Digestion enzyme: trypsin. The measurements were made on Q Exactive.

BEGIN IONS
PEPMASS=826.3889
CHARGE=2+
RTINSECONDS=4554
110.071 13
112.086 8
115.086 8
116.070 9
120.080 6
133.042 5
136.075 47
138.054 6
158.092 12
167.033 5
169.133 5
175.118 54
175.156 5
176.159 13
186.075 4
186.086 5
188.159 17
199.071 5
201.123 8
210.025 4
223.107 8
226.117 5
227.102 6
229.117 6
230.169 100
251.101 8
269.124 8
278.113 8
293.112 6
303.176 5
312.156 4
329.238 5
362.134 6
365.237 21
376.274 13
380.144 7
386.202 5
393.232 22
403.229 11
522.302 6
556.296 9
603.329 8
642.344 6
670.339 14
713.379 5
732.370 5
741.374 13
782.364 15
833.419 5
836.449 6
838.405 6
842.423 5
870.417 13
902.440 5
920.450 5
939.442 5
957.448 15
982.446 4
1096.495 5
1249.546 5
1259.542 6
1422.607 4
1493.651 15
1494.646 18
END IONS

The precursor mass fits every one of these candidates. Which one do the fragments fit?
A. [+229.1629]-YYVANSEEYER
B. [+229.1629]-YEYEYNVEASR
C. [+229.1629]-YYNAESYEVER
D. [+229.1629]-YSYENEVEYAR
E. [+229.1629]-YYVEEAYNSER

Option C. Ion types: b and y; matched: 5 for A, 4 for B, 13 for C, 3 for D and 5 for E.

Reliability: probable
Ions assigned:
112.086,immonium R-NH3
136.075,immonium Y
158.092,y1-NH3
175.118,y1
186.086,int. NA
201.123,int. EV-CO
223.107,int. SY-CO
229.117,int. EV
230.169,whole tag
251.101,int. SY
278.113,int. YN
293.112,int. YE
362.134,int. ESY-H2O
365.237,a1
380.144,int. ESY
386.202,y3-NH3
393.232,b1
403.229,y3
556.296,b2
642.344,a3
670.339,b3
713.379,a4
741.374,b4
782.364,y6
842.423,a5
870.417,b5
939.442,b6-H2O
957.448,b6
982.446,y8
1096.495,y9
1249.546,b8
1259.542,y10